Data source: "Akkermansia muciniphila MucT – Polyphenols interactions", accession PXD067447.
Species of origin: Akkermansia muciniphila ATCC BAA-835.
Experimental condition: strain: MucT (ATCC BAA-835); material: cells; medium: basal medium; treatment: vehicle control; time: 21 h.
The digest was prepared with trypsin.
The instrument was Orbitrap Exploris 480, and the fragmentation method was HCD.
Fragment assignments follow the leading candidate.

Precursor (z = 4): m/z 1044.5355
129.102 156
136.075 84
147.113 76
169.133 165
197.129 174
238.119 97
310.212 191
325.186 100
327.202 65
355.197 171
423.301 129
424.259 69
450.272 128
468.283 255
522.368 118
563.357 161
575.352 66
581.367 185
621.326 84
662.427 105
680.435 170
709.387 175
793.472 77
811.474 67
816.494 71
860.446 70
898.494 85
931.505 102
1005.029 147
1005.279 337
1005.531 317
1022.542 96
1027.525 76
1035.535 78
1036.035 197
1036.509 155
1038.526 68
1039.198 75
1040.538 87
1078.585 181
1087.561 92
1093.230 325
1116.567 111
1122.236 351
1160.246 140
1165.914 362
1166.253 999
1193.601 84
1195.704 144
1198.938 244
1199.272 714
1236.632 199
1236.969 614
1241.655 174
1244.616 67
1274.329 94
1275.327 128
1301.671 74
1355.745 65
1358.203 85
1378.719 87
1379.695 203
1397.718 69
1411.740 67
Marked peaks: 147.113 -> y1+, 575.352 -> y5+, 816.494 -> y7+, 1078.585 -> y9+, 1241.655 -> y10+, 621.326 -> y10++, 860.446 -> y22+++, 1093.230 -> y29+++, 1122.236 -> y30+++, 1165.914 -> y31+++, 1198.938 -> y32+++, 1236.632 -> y33+++, 1274.329 -> y34+++, 1005.029 -> y36++++, 355.197 -> b4+, 468.283 -> b5+, 581.367 -> b6+, 680.435 -> b7+, 811.474 -> b8+, 129.102 -> y1-H2O+, 238.119 -> b3-H2O+, 450.272 -> b5-H2O+, 563.357 -> b6-H2O+, 662.427 -> b7-H2O+, 793.472 -> b8-H2O+, 327.202 -> a4+, 310.212 -> int. PVL, 522.368 -> int. PVLLV, 136.075 -> imm. Y, 1005.279 -> y36++++ M+1, 1005.531 -> y36++++ M+2, 1166.253 -> y31+++ M+1, 1199.272 -> y32+++ M+1, 1236.969 -> y33+++ M+1
Call: GTPVLLVMSPDGSKVDTLRGYYTGQNALYFDQIKNSVK
Probability correct: 90%
Mods: none | Formula: C187H296N48O58S | Calculated mass: 4174.1409 Da | Error: -6.7 ppm | Cleavages seen: 13 of 37 | From protein: Uncharacterized protein (Amuc_1034, B2UQX5) | Position in protein: 201-238 | Protein's organism: Akkermansia muciniphila | Measured neutral mass: 4174.113 Da